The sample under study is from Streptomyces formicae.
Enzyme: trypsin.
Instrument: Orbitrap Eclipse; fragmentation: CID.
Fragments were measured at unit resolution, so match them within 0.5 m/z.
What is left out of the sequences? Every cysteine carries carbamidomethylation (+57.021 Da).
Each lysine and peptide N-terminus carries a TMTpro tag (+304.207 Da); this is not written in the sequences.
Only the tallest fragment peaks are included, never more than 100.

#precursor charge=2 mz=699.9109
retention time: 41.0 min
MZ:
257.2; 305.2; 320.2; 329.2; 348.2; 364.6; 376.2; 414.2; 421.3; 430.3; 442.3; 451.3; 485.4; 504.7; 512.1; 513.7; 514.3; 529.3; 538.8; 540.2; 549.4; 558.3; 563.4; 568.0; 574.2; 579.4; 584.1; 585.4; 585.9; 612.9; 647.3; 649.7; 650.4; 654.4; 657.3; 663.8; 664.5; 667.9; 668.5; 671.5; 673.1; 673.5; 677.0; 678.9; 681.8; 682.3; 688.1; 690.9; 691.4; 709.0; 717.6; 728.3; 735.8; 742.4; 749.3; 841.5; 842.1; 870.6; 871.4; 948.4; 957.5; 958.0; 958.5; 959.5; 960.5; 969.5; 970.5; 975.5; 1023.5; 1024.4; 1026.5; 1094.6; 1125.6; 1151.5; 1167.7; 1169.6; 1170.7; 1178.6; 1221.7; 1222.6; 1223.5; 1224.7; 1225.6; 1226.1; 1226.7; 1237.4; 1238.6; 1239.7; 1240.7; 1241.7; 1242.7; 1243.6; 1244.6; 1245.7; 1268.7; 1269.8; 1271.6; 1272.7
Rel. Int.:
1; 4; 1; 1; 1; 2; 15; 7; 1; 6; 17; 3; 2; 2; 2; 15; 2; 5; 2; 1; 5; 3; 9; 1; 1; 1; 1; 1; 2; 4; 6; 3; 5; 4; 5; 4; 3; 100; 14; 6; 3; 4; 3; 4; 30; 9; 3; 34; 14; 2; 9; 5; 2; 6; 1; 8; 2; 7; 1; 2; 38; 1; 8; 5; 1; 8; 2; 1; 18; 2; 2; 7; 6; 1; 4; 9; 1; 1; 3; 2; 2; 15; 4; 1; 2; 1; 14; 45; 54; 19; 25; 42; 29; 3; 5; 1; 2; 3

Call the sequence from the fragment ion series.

The precursor ion (m/z 699.9109, charge 2+) has a neutral mass of 1397.807 Da.

Reading from the C-terminal end, the y series starts at water plus a proton (19.018):
y? 430.3: +411.3 = a gap (residues unknown)
y? 558.3: +128.0 = Q
y? 671.5: +113.2 = L/I
y? 742.4: +70.9 = A
y? 870.6: +128.2 = Q
y? 957.5: +86.9 = S
From: last y ion; to: whole peptide (MH+); difference: 441.3 = H with the terminal +304.21

b ions: N-terminus first, starting mass one proton (1.007):
b1 442.3: +441.3 = H with the terminal +304.21
b2 529.3: +87.0 = S
b3 657.3: +128.0 = Q
b4 728.3: +71.0 = A
b5 841.5: +113.2 = L/I
b6 969.5: +128.0 = Q
b? 1125.6: +156.1 = a gap that may be R, or G + V (this step gives no order)
b? 1224.7: +99.1 = V
What remains between the final b ion and the whole peptide (MH+, less water)? 156.1 = R

What the steps support is HSQALQ[156.1 Da]VR; they leave the rest open. Leu and Ile weigh the same, so both are written L.

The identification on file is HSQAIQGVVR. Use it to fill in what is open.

GV weighs 156.090, for the gap of 156.1.
Total: 1397.806 Da calculated, 1397.807 Da from the precursor.

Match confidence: 99%
Marked peaks: 414.2 = a1+, 430.3 = y4+, 442.3 = b1+, 513.7 = b7++, 529.3 = b2+, 558.3 = y5+, 563.4 = b8++, 654.4 = y6-NH3+, 657.3 = b3+, 671.5 = y6+, 690.9 = parent-H2O++, 728.3 = b4+, 742.4 = y7+, 841.5 = b5+, 870.6 = y8+, 957.5 = y9+, 969.5 = b6+, 970.5 = b6+ M+1, 1125.6 = b8+, 1224.7 = b9+, 1225.6 = b9+ M+1